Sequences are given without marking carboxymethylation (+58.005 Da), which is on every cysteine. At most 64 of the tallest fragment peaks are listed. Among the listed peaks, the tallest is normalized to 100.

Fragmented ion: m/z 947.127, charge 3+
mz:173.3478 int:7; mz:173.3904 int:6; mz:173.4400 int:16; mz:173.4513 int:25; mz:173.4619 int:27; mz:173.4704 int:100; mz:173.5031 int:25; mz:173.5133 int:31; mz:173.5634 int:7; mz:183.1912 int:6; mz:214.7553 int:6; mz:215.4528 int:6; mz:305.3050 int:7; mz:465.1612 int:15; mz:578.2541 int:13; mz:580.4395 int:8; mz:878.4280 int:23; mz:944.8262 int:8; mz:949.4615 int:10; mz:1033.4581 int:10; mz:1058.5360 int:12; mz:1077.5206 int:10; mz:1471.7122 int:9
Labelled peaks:
b4	465.16
b5	578.25
y8	878.43
y9	949.46
y10	1077.52
Possible sequences:
1. DYDALFPVADDVSLLQQASSALDETR: 60%

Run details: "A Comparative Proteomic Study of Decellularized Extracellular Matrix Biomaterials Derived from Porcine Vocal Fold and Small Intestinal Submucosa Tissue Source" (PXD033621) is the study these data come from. Material from Sus scrofa was analysed. Sample conditions: material: vocal fold; treatment: decellularized. Protein digestion was performed with trypsin. Spectra from Orbitrap Fusion.